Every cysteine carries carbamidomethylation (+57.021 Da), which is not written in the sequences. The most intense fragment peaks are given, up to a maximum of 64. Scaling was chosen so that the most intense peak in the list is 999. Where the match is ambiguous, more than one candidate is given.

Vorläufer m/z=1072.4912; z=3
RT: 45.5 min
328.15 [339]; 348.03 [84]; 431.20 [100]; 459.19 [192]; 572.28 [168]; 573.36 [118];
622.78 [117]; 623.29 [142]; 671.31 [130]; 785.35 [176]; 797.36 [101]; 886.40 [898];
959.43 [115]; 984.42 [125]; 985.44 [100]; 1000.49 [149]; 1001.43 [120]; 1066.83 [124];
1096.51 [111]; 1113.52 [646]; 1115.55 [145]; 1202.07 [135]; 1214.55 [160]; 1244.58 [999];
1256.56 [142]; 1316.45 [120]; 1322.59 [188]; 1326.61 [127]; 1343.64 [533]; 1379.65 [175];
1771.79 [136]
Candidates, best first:
- TPEMINQGTNQTEQNGQVMNITNSGHENK with an M+1 precursor, 75%
- TPEMINQGTNQTEQN[Deamidated]GQVMNITNSGHENK, 10%
Source protein: Breast cancer type 1 susceptibility protein (BRCA1, P38398); Protein's organism: Homo sapiens; Observed mass: 3214.452 Da (M+1 peak)
Fragment ions for the leading candidate:
b3: 328.15
a4: 431.20
b4: 459.19
b5: 572.28
y11^2: 622.78
y11^2 isotope: 623.29
y6: 671.31
y7: 785.35
b7-17: 797.36
y8: 886.40
y10-17: 1096.51
y10: 1113.52
b11: 1214.55
y11: 1244.58
y23-17^2: 1256.56
y12-17: 1326.61
y12: 1343.64

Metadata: Taxonomy: Homo sapiens. Sample conditions: strain: U2OS; treatment: hydroxyurea; time: 24 h; extract: His10-SUMO-2 conjugate purification (denaturing). Peptides were generated by digestion with trypsin. Fragmentation was done with HCD.